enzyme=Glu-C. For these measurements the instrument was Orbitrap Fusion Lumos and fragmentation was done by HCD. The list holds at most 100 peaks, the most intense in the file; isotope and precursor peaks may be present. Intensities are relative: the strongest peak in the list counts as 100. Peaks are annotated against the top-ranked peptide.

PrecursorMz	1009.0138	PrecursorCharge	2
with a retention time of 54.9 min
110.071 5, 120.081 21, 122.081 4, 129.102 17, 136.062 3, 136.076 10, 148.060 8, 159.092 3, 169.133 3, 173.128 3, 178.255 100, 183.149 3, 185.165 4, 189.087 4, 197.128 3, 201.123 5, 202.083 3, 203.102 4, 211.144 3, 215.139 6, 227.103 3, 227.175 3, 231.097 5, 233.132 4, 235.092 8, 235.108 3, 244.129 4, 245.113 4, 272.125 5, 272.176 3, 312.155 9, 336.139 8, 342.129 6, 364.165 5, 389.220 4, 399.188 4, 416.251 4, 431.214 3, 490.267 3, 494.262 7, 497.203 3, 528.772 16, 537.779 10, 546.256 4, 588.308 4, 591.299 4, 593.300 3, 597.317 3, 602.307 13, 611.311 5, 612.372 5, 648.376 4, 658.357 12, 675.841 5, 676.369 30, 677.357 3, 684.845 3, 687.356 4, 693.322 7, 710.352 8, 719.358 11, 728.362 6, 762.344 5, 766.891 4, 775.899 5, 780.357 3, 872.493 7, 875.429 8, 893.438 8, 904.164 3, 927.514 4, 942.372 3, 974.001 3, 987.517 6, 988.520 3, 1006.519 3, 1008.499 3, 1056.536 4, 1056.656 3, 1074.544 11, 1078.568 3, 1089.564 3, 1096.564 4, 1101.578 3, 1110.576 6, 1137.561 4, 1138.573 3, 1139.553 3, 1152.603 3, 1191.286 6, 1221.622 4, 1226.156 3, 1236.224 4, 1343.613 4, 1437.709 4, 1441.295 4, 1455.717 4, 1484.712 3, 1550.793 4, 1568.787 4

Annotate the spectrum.
120.081 [immonium F], 148.060 [y1+], 197.128 [b2-CH4SO+], 233.132 [a2+], 235.092 [y2+], 312.155 [int(PVD)], 336.139 [y3+], 389.220 [b3+], 399.188 [int(PVDS)], 416.251 [int(KTSV)], 431.214 [y4-H2O+], 490.267 [b4+], 494.262 [b9++], 497.203 [int(DSFF)], 528.772 [b10-H2O++], 537.779 [b10++], 546.256 [int(PVDSF)], 602.307 [b11-H2O++], 611.311 [b11++], 612.372 [b6-CH4SO+], 648.376 [a6+], 658.357 [b6-H2O+], 675.841 [b12-H2O++], 676.369 [b6+], 684.845 [b12++], 693.322 [int(PVDSFF)], 719.358 [b13-H2O++], 728.362 [b13++], 775.899 [b14-H2O++], 872.493 [b8+], 987.517 [b9+], 988.520 [b9+ 13C], 1056.536 [b10-H2O+], 1074.544 [b10+], 1221.622 [b11+], 1437.709 [b13-H2O+], 1455.717 [b13+], 1550.793 [b14-H2O+], 1568.787 [b14+]

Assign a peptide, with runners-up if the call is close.
M(ox)LKTSVPVDSFFSLLTSE [0.99]

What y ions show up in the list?
y1, y2 and y3.

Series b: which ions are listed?
b3, b4, b6, b8, b9, b10, b11, b12, b13 and b14.